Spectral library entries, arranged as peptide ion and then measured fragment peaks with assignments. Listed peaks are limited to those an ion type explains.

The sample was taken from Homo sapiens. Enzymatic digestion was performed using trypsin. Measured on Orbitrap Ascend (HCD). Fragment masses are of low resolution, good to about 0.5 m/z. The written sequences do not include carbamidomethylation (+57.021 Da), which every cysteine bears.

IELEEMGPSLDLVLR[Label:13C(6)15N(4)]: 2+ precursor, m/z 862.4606
[
1) 185.1;43 "y1"
2) 215.1;32 "a2"
3) 243.1;46 "b2"
4) 298.1;30 "y2"
5) 625.3;33 "y5"
6) 727.3;23 "b6-18"
7) 922.7;72 "y8"
8) 979.7;100 "y9"
9) 1110.6;47 "y10"
10) 1239.7;34 "y11"
11) 1327.7;24 "b12"
12) 1368.8;39 "y12"
]
Reliability: 0.99

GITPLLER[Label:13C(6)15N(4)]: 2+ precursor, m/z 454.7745
[
1) 143.1;45 "a2"
2) 185.1;37 "y1"
3) 319.2;41 "y5^2+"
4) 341.2;21 "a4"
5) 427.2;33 "y3"
6) 540.3;37 "y4"
7) 637.4;100 "y5"
8) 738.5;35 "y6"
]
Reliability: 0.99

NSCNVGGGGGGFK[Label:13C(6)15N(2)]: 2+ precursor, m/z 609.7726
[
1) 137.1;34 "y1-18"
2) 155.1;14 "y1"
3) 185.1;10 "b2-17"
4) 530.2;22 "y6"
5) 587.3;41 "y7"
6) 600.9;50 "parent-18^2+"
7) 644.4;100 "y8"
8) 743.4;27 "y9"
9) 857.5;25 "y10"
10) 1017.6;10 "y11"
]
Reliability: 0.99

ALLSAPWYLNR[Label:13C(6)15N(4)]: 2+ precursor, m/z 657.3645
[
1) 157.1;23 "a2"
2) 185.0;25 "y1 or b2"
3) 367.2;8 "b4-18"
4) 429.7;19 "y6^2+"
5) 575.4;15 "y4"
6) 761.4;11 "y5"
7) 841.4;14 "y6-17"
8) 858.5;100 "y6"
9) 929.6;24 "y7"
10) 987.5;8 "a9"
11) 1016.5;55 "y8"
12) 1129.6;24 "y9 or b10"
]
Reliability: 0.99